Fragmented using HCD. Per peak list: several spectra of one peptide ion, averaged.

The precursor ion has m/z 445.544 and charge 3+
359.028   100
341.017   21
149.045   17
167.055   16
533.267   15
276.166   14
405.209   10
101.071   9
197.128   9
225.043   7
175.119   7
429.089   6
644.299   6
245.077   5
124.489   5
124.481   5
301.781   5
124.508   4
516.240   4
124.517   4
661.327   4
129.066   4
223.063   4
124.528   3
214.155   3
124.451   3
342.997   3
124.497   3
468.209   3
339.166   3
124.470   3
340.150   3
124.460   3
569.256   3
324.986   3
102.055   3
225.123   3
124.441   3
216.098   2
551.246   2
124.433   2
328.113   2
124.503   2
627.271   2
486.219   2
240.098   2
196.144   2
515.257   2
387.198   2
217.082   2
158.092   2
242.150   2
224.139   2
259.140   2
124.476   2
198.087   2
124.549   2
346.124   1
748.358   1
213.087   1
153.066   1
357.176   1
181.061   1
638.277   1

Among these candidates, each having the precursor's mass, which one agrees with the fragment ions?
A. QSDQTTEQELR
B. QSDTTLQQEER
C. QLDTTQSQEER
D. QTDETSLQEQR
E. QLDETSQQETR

The answer is E.

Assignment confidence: high, 99%
What each peak is:
| m/z | ion |
|---|---|
| 101.071 | a_1 |
| 102.055 | immonium E |
| 158.092 | y_1-NH3 |
| 175.119 | y_1 |
| 214.155 | a_2 |
| 224.139 | b_2-H2O |
| 225.123 | b_2-NH3 |
| 242.150 | b_2 |
| 259.140 | y_2-NH3 |
| 276.166 | y_2 |
| 328.113 | internal DET-H2O |
| 339.166 | b_3-H2O |
| 340.150 | b_3-NH3 |
| 346.124 | internal DET |
| 357.176 | b_3 |
| 387.198 | y_3-H2O |
| 405.209 | y_3 |
| 468.209 | b_4-H2O |
| 486.219 | b_4 |
| 515.257 | y_4-H2O |
| 516.240 | y_4-NH3 |
| 533.267 | y_4 |
| 569.256 | b_5-H2O |
| 644.299 | y_5-NH3 |
| 661.327 | y_5 |
| 748.358 | y_6 |